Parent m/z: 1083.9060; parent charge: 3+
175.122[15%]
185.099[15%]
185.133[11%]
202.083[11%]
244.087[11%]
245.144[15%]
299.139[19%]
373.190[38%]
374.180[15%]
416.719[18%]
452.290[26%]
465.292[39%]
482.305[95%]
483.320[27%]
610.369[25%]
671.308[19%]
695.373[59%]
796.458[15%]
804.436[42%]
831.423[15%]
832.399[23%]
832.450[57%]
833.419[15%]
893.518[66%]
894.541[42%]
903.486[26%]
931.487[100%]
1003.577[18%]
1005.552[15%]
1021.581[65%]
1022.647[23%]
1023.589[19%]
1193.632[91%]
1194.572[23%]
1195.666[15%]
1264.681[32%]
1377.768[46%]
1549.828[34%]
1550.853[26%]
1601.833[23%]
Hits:
1) [iTRAQ8plex]-FGGEHVPNSPFQVTALAGDQPSVQPPLR (0.99)
Mods: an iTRAQ 8-plex tag on the N-terminus; Monoisotopic mass: 3248.6885 Da; Intensity explained: 60%; Cleavages seen: 14 of 27; Source protein: Filamin-A (FLNA, P21333); Precursor neutral mass: 3248.696 Da
Peak assignments: 931.487 [b6+], 482.305 [y4+], 1193.632 [y11+], 893.518 [y8+], 1021.581 [y9+], 695.373 [b4+], 1377.768 [y13+], 373.190 [internal-PFQ], 1549.828 [y15+], 1264.681 [y12+], 610.369 [y5+], 1601.833 [b12+], 299.139 [internal-PNS], 1003.577 [y9-H2O+], 416.719 [b5++], 175.122 [y1+], 796.458 [y7+], 202.083 [internal-NS]

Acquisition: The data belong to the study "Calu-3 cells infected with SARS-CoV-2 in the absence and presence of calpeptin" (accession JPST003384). The sample derives from Homo sapiens. The sample: strain: Calu-3; material: cells. The digestion used trypsin. Spectra from TripleTOF 5600.